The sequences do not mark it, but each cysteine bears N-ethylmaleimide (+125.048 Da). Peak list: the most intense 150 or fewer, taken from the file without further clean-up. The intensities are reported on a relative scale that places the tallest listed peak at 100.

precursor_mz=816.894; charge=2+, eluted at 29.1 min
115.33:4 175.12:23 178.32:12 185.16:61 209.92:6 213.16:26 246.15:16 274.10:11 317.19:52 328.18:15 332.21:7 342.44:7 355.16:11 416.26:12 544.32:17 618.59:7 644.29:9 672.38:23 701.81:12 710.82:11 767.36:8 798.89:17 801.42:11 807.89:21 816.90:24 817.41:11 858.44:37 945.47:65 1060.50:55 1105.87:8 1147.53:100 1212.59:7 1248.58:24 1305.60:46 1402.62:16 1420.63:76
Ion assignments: 175.12 is y1; 246.15 is y2; 317.19 is y3; 416.26 is y4; 544.32 is y5; 672.38 is y6; 801.42 is y7; 858.44 is y8; 945.47 is y9; 1060.50 is y10; 1147.53 is y11; 1248.58 is y12; 1305.60 is y13; 1420.63 is y14; 710.82 is y14++; 767.36 is y15++; 213.16 is b2; 328.18 is b3; 1402.62 is y14-H2O; 701.81 is y14-H2O++; 185.16 is a2; 807.89 is precursor-H2O++; 274.10 is int. DGT
Sequence: VLDGTSDSGEQQVAAR
Confidence: 99%
Modified residues: none
Chemical formula: C65H109N21O28
Matched intensity: 85%
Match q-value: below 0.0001
Order taken from the database: none

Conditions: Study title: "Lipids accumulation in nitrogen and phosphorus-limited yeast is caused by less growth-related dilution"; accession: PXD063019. Species in the dataset: Yarrowia lipolytica and Rhodotorula toruloides. Sample conditions: strain: IFO0880; material: cells; method: label-free data-dependent acquisition, Orbitrap Fusion Lumos. Digestion enzyme: trypsin. MS/MS fragmentation: HCD.